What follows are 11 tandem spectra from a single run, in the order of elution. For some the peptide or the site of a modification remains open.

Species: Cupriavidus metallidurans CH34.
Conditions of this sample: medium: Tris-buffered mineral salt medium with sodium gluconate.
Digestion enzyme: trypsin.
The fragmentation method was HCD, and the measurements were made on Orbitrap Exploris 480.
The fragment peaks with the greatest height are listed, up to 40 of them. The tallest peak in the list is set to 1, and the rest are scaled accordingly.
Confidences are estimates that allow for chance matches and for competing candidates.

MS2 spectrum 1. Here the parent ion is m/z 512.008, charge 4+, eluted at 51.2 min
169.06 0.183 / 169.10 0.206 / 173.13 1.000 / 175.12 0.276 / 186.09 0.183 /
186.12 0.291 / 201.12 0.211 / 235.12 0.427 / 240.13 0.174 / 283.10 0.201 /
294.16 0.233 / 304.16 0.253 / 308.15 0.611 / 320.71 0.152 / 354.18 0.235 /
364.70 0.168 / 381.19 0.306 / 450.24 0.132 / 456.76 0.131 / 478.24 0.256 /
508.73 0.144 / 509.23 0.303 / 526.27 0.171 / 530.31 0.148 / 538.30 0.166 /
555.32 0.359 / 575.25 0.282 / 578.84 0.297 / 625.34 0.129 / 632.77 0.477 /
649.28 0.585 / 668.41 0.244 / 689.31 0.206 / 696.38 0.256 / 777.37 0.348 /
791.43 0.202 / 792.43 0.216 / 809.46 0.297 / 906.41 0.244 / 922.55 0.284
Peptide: ANLK[Carbamidomethyl]AIIDDQEKSEEER
Assignment confidence: 0.70
Measured neutral mass: 2044.003 Da
Labelled peaks: 169.06 b2-NH3; 175.12 y1; 186.09 b2; 304.16 y2; 508.73 y8-H2O^2; 509.23 y8-NH3^2; 538.30 b5-NH3; 555.32 b5; 575.25 y9^2; 632.77 y10^2; 649.28 y5; 668.41 b6; 689.31 y11^2; 777.37 y6; 906.41 y7

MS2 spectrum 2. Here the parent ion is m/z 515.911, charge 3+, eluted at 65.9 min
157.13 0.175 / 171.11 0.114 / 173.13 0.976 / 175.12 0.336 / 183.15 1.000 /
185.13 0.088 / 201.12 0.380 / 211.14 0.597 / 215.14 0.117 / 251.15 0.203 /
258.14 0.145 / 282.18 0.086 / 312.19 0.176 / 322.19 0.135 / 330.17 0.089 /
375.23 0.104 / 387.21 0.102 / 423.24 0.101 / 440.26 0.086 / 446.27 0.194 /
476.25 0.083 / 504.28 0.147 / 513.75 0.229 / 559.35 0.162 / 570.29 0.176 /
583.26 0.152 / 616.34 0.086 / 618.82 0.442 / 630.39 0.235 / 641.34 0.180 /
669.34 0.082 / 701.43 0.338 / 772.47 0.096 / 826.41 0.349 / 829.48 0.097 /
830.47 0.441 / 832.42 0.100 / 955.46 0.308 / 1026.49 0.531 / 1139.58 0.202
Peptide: IHATC[Carbamidomethyl]MELD[Dehydrated]AFQK
Assignment confidence: 0.25
Not ruled out: IHATC[Carbamidomethyl]ME[Dehydrated]LDAFQK, probability 0.15
The doubt is over which residue is modified.
Measured neutral mass: 1544.711 Da
Labelled peaks for the leading candidate: 251.15 b2; 258.14 y2-NH3; 322.19 b3; 423.24 b4; 476.25 y4-NH3; 583.26 b5; 832.42 y7

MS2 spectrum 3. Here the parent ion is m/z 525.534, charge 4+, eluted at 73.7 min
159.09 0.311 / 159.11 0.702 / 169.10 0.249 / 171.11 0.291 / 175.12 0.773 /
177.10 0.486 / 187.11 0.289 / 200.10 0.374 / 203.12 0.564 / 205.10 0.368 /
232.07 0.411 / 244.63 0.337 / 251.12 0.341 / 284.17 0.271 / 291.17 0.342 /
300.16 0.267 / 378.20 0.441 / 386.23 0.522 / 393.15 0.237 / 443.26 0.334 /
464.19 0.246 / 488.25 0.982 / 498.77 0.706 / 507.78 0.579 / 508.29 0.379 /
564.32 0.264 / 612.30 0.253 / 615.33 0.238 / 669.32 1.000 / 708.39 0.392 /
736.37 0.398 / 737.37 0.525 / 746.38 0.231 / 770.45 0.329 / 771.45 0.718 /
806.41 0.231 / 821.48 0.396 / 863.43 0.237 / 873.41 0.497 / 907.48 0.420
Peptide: K[Carbamidomethyl]AVAKGDSVTLVGFGSFSSGK
Assignment confidence: 0.20
Not ruled out: KAVAK[Carbamidomethyl]GDSVTLVGFGSFSSGK, probability 0.15
The doubt is over which residue is modified.
Measured neutral mass: 2098.107 Da
Labelled peaks for the leading candidate: 187.11 y2-NH3; 291.17 y3; 378.20 y4; 498.77 b10-H2O^2; 507.78 b10^2; 564.32 b11^2; 612.30 y6; 669.32 y7; 863.43 y18-H2O^2; 873.41 y9

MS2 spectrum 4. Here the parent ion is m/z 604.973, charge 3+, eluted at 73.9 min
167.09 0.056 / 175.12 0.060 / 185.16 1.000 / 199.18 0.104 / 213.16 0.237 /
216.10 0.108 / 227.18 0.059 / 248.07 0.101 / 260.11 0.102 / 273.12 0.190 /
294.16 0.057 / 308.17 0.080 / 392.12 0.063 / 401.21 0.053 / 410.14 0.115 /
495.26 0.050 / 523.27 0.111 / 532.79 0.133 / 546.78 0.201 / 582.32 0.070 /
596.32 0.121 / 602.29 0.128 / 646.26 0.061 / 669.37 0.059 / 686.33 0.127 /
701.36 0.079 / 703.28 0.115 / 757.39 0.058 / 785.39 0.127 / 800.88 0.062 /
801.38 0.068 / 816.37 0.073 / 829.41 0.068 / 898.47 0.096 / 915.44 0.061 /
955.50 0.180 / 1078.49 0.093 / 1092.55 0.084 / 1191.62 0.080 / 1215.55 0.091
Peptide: LLAANGWEQQVSNPER picked at isotope +1
Assignment confidence: 0.90
Molecular formula: C78H122N24O26 | Bond coverage: 6 of 15 | Taxon: Cupriavidus metallidurans | Measured neutral mass: 1811.897 Da (M+1 peak) | Stretches of unproven order: A3-Q9, S12-N13, P14-E15
Labelled peaks: 175.12 y1; 199.18 a2; 227.18 b2; 401.21 y3; 602.29 y5; 701.36 y6; 829.41 y7

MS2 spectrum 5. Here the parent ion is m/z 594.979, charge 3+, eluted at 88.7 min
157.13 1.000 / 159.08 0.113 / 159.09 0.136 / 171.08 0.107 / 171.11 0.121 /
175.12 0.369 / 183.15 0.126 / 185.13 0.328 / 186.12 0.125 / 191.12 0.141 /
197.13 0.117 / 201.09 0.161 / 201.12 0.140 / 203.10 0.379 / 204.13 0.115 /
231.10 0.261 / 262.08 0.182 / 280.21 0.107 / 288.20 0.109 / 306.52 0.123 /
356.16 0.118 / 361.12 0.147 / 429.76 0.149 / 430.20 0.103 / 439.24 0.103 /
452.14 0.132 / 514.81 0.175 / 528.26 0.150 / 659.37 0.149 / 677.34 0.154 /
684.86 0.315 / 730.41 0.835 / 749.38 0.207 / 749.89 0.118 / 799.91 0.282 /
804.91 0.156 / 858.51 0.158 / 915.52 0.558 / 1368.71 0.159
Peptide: ALTEAD[Dehydrated]GDLGKAEELLR
Assignment confidence: 0.45
Not ruled out: ALTEADGD[Dehydrated]LGKAEELLR, probability 0.40
The doubt is over which residue is modified.
Taxon: Cupriavidus metallidurans | Measured neutral mass: 1781.915 Da
Labelled peaks for the leading candidate: 157.13 a2; 171.11 internal-LG; 175.12 y1; 185.13 b2; 186.12 internal-GK; 201.09 internal-EA; 203.10 internal-TE-CO; 231.10 internal-TE; 288.20 y2; 429.76 y7^2; 514.81 y9^2; 659.37 y5; 684.86 y13^2; 730.41 y6; 749.38 y14^2; 799.91 y15^2; 804.91 b16^2; 858.51 y7; 915.52 y8; 1368.71 y13

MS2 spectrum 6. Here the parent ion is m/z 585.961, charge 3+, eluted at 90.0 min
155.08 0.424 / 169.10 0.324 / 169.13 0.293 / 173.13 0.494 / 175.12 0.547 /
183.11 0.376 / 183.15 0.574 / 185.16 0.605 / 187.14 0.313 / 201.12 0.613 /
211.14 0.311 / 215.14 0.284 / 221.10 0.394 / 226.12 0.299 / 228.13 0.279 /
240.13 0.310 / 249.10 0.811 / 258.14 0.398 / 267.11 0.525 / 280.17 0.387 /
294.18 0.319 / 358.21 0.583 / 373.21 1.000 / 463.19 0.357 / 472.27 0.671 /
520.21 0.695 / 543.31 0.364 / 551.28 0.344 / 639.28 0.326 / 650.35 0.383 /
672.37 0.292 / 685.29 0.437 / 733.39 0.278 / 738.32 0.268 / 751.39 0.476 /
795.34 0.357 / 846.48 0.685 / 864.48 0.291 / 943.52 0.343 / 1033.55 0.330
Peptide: unassigned
Measured neutral mass: 1754.861 Da

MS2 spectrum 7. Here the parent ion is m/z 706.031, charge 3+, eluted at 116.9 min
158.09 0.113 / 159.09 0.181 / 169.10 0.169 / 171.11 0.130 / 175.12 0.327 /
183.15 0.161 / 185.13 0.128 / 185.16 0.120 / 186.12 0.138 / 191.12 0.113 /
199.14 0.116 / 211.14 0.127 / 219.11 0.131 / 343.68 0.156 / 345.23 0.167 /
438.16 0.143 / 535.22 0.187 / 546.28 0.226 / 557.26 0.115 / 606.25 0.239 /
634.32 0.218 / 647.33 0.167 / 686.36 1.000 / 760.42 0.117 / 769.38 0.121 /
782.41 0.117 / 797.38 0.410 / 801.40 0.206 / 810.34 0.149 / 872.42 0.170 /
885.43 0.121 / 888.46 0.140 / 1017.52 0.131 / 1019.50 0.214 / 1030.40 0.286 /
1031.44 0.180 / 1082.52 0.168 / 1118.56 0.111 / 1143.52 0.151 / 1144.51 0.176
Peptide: WVAQIGNDLVFADPSNAAAR picked at isotope +1
Assignment confidence: 0.85
Molecular formula: C94H143N27O29 | Bond coverage: 6 of 19 | Taxon: Cupriavidus metallidurans | Measured neutral mass: 2115.071 Da (M+1 peak) | Stretches of unproven order: W1-L9, P14-A19
Labelled peaks: 158.09 y1-NH3; 159.09 imm. W; 175.12 y1; 343.68 y7^2; 686.36 y7; 801.40 y8; 872.42 y9; 1019.50 y10; 1118.56 y11

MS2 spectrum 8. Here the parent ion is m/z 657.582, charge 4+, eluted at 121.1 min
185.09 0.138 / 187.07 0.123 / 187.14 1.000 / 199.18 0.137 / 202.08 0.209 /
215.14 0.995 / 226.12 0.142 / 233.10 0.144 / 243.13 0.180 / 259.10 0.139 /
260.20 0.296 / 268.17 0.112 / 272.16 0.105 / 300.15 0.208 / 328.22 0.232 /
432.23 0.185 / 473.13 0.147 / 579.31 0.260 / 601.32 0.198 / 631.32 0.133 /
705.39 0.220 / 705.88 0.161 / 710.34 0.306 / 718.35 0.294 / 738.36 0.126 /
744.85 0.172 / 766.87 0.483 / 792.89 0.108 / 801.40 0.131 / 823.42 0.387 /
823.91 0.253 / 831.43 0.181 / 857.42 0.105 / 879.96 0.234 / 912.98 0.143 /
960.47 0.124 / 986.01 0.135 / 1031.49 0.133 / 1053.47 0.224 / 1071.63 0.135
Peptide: NSGMPAVFWLDPYRPH[Carbamidomethyl]EAELIK
Assignment confidence: 0.25
Measured neutral mass: 2626.299 Da
Labelled peaks: 187.14 y3^2; 202.08 b2; 259.10 b3; 260.20 y2; 268.17 internal-PAV; 705.39 y11^2; 857.42 b15-H2O^2; 986.01 y15^2

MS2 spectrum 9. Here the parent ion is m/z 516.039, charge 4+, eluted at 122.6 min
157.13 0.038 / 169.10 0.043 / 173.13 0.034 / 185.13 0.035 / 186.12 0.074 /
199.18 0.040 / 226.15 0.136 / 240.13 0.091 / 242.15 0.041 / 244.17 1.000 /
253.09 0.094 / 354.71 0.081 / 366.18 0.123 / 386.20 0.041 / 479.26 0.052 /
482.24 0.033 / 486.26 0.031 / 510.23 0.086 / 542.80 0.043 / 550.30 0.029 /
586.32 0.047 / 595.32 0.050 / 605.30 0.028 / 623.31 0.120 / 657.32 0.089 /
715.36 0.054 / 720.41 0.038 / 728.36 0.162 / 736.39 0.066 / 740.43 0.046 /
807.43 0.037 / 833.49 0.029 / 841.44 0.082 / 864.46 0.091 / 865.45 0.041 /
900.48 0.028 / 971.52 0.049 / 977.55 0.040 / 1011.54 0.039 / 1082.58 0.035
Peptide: GSIDHILAGLIAK[Carbamidomethyl]EAGVDPK
Assignment confidence: 0.75
Measured neutral mass: 2060.127 Da
Labelled peaks: 157.13 internal-LA-CO; 185.13 internal-LA; 226.15 y2-H2O; 240.13 b3-H2O; 242.15 internal-LAG; 244.17 y2; 253.09 internal-DH; 366.18 internal-IDH; 386.20 internal-AK[Carbamidomethyl]E; 479.26 internal-IDHI; 486.26 y9^2; 510.23 b5; 542.80 y10^2; 586.32 y6; 595.32 a6; 605.30 b6-H2O; 623.31 b6; 715.36 y7; 736.39 b7; 807.43 b8; 864.46 b9; 900.48 y8; 971.52 y9; 977.55 b10

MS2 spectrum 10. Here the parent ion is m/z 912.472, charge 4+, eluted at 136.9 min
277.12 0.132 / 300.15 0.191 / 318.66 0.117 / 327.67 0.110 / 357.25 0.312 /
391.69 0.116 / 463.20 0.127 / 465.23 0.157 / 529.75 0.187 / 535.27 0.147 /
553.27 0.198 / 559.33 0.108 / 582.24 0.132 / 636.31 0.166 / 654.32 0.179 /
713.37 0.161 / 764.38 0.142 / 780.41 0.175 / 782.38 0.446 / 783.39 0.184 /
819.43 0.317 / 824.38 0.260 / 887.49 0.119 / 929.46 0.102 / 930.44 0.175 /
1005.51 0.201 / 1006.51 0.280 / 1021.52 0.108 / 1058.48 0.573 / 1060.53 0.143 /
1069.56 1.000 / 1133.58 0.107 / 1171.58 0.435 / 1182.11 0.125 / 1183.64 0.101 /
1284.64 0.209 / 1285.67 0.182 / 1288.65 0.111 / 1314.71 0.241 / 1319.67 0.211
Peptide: HGATSVTQFELLPQPPEEENKPLVWPYW[Oxidation]PIK
Assignment confidence: 0.40
Measured neutral mass: 3645.859 Da
Labelled peaks: 277.12 internal-FE; 318.66 b7-H2O^2; 327.67 b7^2; 357.25 y3; 391.69 b8^2; 465.23 b9^2; 529.75 b10^2; 535.27 b6-H2O; 553.27 b6; 559.33 y4; 582.24 internal-PPEEE; 636.31 b7-H2O; 654.32 b7; 713.37 y17^3; 764.38 b8-H2O; 782.38 b8; 819.43 y6; 929.46 b9; 1005.51 y7; 1058.48 b10; 1060.53 y17-H2O^2; 1069.56 y17^2; 1133.58 y18^2; 1171.58 b11; 1182.11 y19^2; 1284.64 b12; 1314.71 y10

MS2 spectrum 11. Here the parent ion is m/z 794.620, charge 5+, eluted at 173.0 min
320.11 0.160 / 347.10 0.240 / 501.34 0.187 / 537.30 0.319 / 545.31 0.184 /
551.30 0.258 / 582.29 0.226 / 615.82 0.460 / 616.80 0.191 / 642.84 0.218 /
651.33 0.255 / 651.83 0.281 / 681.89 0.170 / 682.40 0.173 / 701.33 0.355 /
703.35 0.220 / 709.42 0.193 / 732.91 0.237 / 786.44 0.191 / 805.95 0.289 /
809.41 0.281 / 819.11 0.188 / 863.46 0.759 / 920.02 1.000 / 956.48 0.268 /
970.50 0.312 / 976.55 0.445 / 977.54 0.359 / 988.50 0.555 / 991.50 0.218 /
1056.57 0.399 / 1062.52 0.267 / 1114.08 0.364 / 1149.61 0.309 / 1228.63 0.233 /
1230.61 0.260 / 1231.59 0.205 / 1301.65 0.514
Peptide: ETGIK[Carbamidomethyl]ISSDIEAVLSAADC[Carbamidomethyl]LIDFTRPEGTLAHLAVAK
Assignment confidence: 0.30
Not ruled out: [Carbamidomethyl]-ETGIKISSDIEAVLSAADC[Carbamidomethyl]LIDFTRPEGTLAHLAVAK, probability 0.05
The doubt is over which residue is modified.
Measured neutral mass: 3968.064 Da
Labelled peaks for the leading candidate: 347.10 internal-ADC[Carbamidomethyl]; 501.34 y5; 551.30 b10^2; 615.82 b11^2; 651.33 b12^2; 651.83 b12^2 13C; 681.89 y13^2; 786.44 b7; 805.95 y15^2; 863.46 y16^2; 920.02 y17^2; 970.50 b9-H2O; 976.55 y18^2; 988.50 b9; 1056.57 y19^2; 1114.08 y20^2; 1149.61 y21^2; 1228.63 y23^2; 1230.61 b11; 1301.65 b12